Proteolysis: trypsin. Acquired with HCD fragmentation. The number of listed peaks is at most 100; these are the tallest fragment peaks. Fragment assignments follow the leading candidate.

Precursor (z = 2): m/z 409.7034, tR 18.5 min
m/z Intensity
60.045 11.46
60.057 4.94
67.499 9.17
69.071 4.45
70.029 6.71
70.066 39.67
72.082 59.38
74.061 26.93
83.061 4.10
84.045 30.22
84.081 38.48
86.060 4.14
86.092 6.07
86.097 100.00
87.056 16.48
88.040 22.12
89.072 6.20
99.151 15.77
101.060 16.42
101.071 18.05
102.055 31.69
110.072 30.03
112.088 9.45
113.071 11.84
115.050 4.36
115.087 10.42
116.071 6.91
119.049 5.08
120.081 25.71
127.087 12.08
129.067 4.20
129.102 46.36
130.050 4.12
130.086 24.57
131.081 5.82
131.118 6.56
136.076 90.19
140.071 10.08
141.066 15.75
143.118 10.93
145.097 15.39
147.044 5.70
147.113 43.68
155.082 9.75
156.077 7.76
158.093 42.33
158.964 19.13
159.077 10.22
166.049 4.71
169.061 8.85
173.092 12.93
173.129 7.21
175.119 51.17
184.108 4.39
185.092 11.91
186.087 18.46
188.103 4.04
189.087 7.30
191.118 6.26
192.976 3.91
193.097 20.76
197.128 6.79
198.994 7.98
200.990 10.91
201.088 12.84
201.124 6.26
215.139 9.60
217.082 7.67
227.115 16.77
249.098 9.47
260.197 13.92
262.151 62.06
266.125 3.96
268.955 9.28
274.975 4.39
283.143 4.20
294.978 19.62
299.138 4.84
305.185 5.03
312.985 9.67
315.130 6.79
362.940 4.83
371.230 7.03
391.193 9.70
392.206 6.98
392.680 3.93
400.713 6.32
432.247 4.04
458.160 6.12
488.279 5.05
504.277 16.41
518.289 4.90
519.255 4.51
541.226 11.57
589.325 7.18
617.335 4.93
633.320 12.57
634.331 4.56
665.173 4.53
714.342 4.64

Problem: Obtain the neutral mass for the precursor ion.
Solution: That works out to 817.392 Da: (m/z − 1.00728) × 2.

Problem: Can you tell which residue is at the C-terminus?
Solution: Arginine, R.

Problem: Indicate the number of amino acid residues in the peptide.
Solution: Number of residues: 7.

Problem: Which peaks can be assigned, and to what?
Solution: 175.119 y1 +R; 262.151 y2 +S; 391.193 y3 +E; 504.277 y4 +L; 633.320 y5 +E; 186.087 b2 +NA; 315.130 b3 +E; 169.061 b2-NH3; 87.056 a1; 158.093 a2; 60.045 immonium S; 84.045 immonium E-H2O; 86.097 immonium L/I; 102.055 immonium E; 112.088 immonium R-NH3

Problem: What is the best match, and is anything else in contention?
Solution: NAELESR
Posterior probability: 0.95

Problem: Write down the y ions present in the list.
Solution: y1, y2, y3, y4 and y5.

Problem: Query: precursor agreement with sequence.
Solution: Taking 409.7038 as the calculated m/z, the error equals -0.9 ppm.